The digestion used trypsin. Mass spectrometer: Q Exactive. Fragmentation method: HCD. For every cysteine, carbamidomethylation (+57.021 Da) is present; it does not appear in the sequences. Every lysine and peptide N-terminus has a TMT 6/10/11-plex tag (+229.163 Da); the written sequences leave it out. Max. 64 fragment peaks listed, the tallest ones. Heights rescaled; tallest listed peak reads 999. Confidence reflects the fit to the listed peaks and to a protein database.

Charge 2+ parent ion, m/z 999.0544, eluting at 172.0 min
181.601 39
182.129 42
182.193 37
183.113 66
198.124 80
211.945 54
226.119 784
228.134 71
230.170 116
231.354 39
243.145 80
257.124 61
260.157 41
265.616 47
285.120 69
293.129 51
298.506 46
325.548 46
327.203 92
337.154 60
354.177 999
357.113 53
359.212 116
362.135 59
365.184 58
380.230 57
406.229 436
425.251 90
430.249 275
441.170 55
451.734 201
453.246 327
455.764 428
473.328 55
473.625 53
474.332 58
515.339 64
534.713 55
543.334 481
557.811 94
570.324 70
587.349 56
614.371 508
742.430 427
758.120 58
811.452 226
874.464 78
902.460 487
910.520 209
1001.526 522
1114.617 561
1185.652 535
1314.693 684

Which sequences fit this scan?
EALAQCVLAEIPQQVV - high, 99%

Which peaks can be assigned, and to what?
int(PQ-28) 198.124
int(PQ) 226.119
int(QV) 228.134
intact tag 230.170
int(QQ) 257.124
y(3)-18 327.203
int(PQQ) 354.177
b(1) 359.212
b(2) 430.249
int(PQQV) 453.246
a(3) 515.339
b(3) 543.334
y(5) 570.324
b(4) 614.371
b(5) 742.430
a(6) 874.464
b(6) 902.460
b(7) 1001.526
b(8) 1114.617
b(9) 1185.652
b(10) 1314.693

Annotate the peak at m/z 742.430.
It is b(5) at m/z 742.430: the first 5 residues (EALAQ), charge 1+.

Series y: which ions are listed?
y5.

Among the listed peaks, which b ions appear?
b1, b2, b3, b4, b5, b6, b7, b8, b9 and b10.

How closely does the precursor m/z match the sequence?
The deviation from the calculated m/z of 999.0506 is +3.8 ppm.